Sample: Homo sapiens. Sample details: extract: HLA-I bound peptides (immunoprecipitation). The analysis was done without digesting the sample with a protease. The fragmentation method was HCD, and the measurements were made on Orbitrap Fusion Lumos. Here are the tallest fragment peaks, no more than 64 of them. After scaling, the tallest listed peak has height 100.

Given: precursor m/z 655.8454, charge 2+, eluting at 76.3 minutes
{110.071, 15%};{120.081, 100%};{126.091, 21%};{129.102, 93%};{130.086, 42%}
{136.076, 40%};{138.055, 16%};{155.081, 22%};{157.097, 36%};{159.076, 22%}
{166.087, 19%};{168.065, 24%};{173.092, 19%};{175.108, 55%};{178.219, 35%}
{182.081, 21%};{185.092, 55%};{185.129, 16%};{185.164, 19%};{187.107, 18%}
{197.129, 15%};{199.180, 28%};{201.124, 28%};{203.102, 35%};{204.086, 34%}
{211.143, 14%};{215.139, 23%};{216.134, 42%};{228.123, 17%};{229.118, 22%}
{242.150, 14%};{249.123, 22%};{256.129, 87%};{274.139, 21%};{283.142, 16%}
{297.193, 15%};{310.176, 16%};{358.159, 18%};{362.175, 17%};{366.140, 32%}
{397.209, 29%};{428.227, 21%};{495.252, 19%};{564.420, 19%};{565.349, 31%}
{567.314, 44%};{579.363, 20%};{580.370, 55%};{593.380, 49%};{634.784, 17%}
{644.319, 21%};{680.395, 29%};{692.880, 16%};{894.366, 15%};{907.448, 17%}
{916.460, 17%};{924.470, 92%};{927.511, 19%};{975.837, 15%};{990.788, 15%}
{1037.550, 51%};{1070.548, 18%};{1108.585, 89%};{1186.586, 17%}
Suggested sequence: TTALDELGLSKY
ID confidence: 99%
Modifications: none; Elemental formula: C58H95N13O21; Calculated mass: 1309.6765 Da; Mass error: -0.2 ppm; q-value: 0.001
Peak labels:
Y immonium	136.076
a2	175.108
y1	182.081
b2-H2O	185.092
b2	203.102
b3-H2O	256.129
b3	274.139
y2	310.176
int LDE	358.159
y3	397.209
y5	567.314
y6	680.395
y8-NH3	907.448
y8	924.470
y9	1037.550
y10	1108.585